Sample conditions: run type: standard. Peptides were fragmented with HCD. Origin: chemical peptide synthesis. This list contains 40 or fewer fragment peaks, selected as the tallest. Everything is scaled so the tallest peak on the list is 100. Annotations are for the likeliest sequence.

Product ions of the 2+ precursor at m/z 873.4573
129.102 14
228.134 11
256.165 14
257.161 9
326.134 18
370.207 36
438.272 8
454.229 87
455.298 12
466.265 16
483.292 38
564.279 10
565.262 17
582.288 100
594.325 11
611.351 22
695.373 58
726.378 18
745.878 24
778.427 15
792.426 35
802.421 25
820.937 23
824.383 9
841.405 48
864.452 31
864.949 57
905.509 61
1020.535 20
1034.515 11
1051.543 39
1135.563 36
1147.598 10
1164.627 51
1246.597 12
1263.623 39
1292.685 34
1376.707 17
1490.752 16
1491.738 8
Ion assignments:
y5: 582.288
y4: 454.229
y8: 905.509
y6: 695.373
parent-17^2+: 864.949
b11: 1164.627
b8: 841.405
y11: 1263.623
b10: 1051.543
b5: 483.292
y10: 1135.563
b4: 370.207
b14^2+: 792.426
b12: 1292.685
parent-18^2+: 864.452
y14^2+: 802.421
y13^2+: 745.878
b15^2+: 820.937
b6: 611.351
y9: 1020.535
b7: 726.378
y3: 326.134
y12: 1376.707
y5-17: 565.262
b5-17: 466.265
y13: 1490.752
b3: 256.165
a5: 455.298
y11-17: 1246.597
int(IN): 228.134
b10-17: 1034.515
b6-17: 594.325
y5-18: 564.279
b11-17: 1147.598
b8-17: 824.383
int(QK): 257.161
Suggested sequence: AAINLQDDPIIQKYGS
Match confidence: 0.99
Modifications: none; Elemental formula: C77H124N20O26; Calculated monoisotopic mass: 1744.8996 Da; Precursor error: +0.3 ppm; Matched intensity: 96%; Measured neutral mass: 1744.900 Da